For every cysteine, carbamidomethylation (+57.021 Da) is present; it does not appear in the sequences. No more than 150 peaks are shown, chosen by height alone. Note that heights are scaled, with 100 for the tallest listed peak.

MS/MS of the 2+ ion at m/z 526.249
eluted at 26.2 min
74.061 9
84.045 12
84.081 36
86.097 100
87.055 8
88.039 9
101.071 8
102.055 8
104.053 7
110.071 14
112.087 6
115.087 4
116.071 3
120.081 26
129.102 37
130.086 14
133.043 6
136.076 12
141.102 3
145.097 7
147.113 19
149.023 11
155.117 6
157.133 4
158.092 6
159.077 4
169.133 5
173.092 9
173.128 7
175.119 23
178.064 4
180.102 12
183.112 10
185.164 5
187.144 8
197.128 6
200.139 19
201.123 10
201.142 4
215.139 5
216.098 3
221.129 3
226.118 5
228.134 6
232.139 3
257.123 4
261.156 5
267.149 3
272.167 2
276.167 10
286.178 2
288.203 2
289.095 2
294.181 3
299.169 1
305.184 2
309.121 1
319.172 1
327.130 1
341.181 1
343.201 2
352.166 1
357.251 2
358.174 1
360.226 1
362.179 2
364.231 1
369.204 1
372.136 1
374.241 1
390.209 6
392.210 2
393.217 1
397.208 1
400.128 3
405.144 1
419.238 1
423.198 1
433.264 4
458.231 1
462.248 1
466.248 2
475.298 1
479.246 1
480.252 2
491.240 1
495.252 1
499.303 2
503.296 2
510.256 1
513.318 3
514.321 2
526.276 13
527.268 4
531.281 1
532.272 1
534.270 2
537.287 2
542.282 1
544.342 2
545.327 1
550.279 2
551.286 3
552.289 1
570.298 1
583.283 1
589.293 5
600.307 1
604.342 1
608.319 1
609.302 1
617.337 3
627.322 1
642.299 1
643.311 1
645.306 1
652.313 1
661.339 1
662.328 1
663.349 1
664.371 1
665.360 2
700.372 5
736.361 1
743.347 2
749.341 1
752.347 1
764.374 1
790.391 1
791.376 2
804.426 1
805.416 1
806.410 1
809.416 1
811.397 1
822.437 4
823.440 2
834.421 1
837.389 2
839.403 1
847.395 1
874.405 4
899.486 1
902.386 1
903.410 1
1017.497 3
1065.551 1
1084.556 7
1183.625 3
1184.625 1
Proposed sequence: IM[Oxidation]EQCLNK
How sure: 98%
Mods: oxidation on M2; Molecular formula: C42H74N12O15S2; Share of listed intensity explained: 39%; Cleavages seen: 6 of 7; Residues whose order the peaks leave open: I1-M2
Fragment assignments: 84.045 Imm-E-18, 84.081 Imm-K-17, 86.097 Imm-L/I, 87.055 Imm-N, 101.071 Imm-Q, 102.055 Imm-E, 104.053 Imm-M, 129.102 y1-18, 130.086 y1-17, 133.043 Imm-C(cam), 147.113 y1, 197.128 b2-64, 261.156 y2, 362.179 a3, 374.241 y3, 405.144 int M[Oxidation]EQ, 534.270 y4, 645.306 y5-17, 662.328 y5, 791.376 y6, 874.405 y7-64

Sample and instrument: The sample under study is from Schistosoma mansoni. Proteins were subjected to digestion with trypsin.